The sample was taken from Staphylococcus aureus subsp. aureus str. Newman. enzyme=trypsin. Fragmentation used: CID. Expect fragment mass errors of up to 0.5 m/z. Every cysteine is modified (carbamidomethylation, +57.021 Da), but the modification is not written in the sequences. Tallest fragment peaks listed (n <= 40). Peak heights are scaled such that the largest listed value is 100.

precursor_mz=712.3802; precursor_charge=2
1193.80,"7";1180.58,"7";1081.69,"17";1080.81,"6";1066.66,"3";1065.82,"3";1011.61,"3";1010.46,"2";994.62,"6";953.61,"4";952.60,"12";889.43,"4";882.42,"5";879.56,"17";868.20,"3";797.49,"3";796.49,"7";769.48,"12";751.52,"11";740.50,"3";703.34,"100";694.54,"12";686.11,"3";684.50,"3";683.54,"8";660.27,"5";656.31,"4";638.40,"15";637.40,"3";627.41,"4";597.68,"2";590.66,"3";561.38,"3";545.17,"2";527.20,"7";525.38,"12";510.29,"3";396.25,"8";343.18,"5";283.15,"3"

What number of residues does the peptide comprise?
13 residues long.

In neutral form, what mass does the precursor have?
The calculation (m/z − 1.00728) × 2 returns 1422.746 Da.

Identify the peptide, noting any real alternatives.
QDVSDQLLELGAK[Label:13C(6)15N(2)] - 99%

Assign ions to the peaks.
precursor-H2O^2+ at 703.34, y8 at 879.56, y10 at 1081.69, y6 at 638.40, b7-NH3 at 769.48, y5 at 525.38, y7 at 751.52, y4 at 396.25, b5-H2O at 527.20, y9 at 994.62, b3 at 343.18, b8-NH3 at 882.42, b6-NH3 at 656.31, y3 at 283.15, b9-NH3 at 1011.61, b9-H2O at 1010.46, b5 at 545.17

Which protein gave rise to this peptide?
Zinc-containing alcohol dehydrogenase superfamily protein (NWMN_2272, A0A0H3KA68), residues 186 to 198.

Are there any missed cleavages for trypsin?
The peptide contains none.

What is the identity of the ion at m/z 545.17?
At m/z 545.17: b5, corresponding to the first 5 residues (QDVSD), charge 1+.

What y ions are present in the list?
y3, y4, y5, y6, y7, y8, y9 and y10.